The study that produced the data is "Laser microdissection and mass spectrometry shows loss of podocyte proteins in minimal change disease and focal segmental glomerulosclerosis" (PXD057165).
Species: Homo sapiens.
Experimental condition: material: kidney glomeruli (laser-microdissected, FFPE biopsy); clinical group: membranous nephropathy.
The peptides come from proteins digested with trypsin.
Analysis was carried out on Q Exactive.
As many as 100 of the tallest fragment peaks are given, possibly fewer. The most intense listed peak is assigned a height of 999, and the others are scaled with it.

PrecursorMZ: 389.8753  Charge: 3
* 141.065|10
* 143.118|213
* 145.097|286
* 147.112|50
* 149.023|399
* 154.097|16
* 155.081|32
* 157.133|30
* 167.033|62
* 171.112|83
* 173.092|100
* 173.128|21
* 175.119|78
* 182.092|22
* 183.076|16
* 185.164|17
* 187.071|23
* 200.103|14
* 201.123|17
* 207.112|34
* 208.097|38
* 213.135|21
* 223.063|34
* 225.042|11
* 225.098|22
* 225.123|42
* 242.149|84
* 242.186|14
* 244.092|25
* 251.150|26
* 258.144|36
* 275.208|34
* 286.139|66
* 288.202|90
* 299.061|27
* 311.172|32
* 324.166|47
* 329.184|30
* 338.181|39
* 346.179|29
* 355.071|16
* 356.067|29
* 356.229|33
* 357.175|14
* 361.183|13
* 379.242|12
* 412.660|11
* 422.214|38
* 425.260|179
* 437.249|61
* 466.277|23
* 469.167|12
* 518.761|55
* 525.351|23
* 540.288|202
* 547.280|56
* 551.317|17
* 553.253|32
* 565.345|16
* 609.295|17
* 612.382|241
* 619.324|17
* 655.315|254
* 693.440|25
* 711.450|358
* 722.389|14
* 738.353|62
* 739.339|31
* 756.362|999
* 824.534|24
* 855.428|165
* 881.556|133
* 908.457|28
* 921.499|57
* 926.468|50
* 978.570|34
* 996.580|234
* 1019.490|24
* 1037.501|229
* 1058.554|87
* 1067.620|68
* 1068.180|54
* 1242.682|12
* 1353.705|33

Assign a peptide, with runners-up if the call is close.
LQAVTDDHIR (prob. 0.99)

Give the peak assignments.
* 175.12 = y_1
* 288.20 = y_2
* 425.26 = y_3
* 213.14 = y_3 2+
* 540.29 = y_4
* 655.32 = y_5
* 756.36 = y_6
* 855.43 = y_7
* 926.47 = y_8
* 242.15 = b_2
* 738.35 = y_6-H2O
* 739.34 = y_6-NH3
* 908.46 = y_8-H2O
* 1037.50 = y_9-NH3
* 518.76 = y_9-H2O 2+
* 225.12 = b_2-NH3
* 143.12 = int(AV-CO)
* 171.11 = int(AV)
* 173.13 = int(VT-CO)
* 200.10 = int(QA)
* 201.12 = int(VT)
* 251.15 = int(HI)
* 469.17 = int(TDDH)

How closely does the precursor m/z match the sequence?
The calculated m/z equals 389.8754; accordingly, the error equals -0.3 ppm.

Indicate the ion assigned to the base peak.
The identity of the m/z 756.362 peak is y_6: the last 6 residues (TDDHIR), charge 1+.

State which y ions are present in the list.
y1, y2, y3, y4, y5, y6, y7 and y8.

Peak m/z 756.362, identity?
The peak at m/z 756.362 is assigned to y_6, which represents the last 6 residues (TDDHIR), charge 1+.